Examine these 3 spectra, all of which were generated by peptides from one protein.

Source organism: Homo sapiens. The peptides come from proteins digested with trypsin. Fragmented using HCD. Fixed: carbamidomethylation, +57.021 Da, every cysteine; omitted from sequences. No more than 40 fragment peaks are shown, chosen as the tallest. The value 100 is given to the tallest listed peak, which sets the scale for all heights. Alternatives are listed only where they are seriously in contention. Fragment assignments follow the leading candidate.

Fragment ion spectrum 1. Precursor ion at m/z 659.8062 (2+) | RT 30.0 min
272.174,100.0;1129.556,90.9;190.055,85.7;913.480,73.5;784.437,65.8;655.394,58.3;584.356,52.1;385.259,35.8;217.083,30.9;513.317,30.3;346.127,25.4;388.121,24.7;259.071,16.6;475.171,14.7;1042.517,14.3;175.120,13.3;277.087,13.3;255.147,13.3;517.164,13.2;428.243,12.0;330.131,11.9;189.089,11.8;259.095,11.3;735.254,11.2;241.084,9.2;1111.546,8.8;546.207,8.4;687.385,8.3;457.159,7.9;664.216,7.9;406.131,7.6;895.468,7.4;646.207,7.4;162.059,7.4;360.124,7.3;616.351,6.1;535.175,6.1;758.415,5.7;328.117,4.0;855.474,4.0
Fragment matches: y(1) +R 175.120, y(2) +P 272.174, y(3) +I 385.259, y(4) +Q 513.317, y(5) +A 584.356, y(6) +A 655.394, y(7) +E 784.437, y(8) +E 913.480, y(9) +E 1042.517, y(10) +S 1129.556, b(1) +(ac)-M(ox) 190.055, b(2) +S 277.087, b(3) +E 406.131, b(4) +E 535.175, b(5) +E 664.216, b(6) +A 735.254, y(2)-NH3 255.147, y(8)-H2O 895.468, y(10)-H2O 1111.546, b(3)-H2O 388.121, b(4)-H2O 517.164, b(5)-H2O 646.207, a(1) 162.059, SE-CO internal 189.089, SE internal 217.083, EE-H2O internal 241.084, EE internal 259.095, SEE-H2O internal 328.117, EEA internal 330.131, SEE internal 346.127, SEEE internal 475.171
Assignment: (ac)-M(ox)SEEEAAQIPR [99%]

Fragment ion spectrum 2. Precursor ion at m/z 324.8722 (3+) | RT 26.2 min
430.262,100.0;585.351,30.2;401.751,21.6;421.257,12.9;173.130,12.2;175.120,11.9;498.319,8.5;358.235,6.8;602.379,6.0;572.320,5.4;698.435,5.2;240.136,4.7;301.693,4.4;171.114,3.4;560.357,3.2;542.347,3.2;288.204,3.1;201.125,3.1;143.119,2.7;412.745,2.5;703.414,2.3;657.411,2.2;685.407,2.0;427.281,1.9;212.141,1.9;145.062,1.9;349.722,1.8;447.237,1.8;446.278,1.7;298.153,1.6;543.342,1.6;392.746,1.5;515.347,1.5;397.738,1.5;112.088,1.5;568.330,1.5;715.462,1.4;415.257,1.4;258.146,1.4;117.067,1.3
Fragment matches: y(1) +R 175.120, y(2) +I 288.204, y(4) +AR 515.347, y(5) +S 602.379, y(5)++ 301.693, y(6) +L 715.462, y(6)++ 358.235, y(7)++ +S 401.751, y(8)++ +G 430.262, b(2) +LG 171.114, b(3) +S 258.146, b(7) 685.407, y(3)-NH3 427.281, y(4)-NH3 498.319, y(5)-NH3 585.351, y(6)-NH3 698.435, y(6)-NH3++ 349.722, y(7)-H2O++ 392.746, y(8)-H2O++ 421.257, b(3)-H2O 240.136, a(2) 143.119, a(7) 657.411, GS-CO internal 117.067, GS internal 145.062, SL-CO internal 173.130, SL internal 201.125, immonium R-NH3 112.088
Assignment: LGSLSARIR [99%]

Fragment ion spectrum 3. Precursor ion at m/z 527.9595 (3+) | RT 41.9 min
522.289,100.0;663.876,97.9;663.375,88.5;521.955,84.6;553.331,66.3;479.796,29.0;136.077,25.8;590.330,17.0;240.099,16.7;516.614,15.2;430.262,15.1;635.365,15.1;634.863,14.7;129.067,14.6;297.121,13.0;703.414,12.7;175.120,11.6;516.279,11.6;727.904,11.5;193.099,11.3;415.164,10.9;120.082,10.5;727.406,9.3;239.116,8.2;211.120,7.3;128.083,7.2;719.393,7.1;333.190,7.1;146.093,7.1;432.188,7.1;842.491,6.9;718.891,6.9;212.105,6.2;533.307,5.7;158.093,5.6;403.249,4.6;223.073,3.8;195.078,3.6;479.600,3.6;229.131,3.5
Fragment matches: y(1) +R 175.120, y(3) +SA 333.190, y(5) +SL 533.307, y(6) +G 590.330, y(7) +L 703.414, y(8)++ +R 430.262, y(9)++ +V 479.796, y(10)++ +F 553.331, y(11)++ +Y 634.863, y(12)++ +G 663.375, y(13)++ +Q 727.406, y(1)-NH3 158.093, y(5)-NH3 516.279, y(8)-NH3 842.491, y(13)-NH3++ 718.891, b(2)-H2O 239.116, b(2)-NH3 240.099, b(3)-NH3 297.121, a(2) 229.131, precursor-H2O+++ 521.955, FVR internal 403.249, immonium F 120.082, immonium Y 136.077, precursor-H2O+++ iso1 522.289, y(11)++ iso1 635.365, y(12)++ iso1 663.876, y(13)-NH3++ iso1 719.393, y(13)++ iso1 727.904
Assignment: QQGYFVRLGSLSAR [99%]

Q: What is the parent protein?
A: Perilipin-5 (PLIN5, Q00G26).

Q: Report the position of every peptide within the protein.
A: MSEEEAAQIPR (1-11), QQGYFVRLGSLSAR (194-207), LGSLSARIR (201-209).

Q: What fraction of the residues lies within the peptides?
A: 27 of its 463 residues (6%).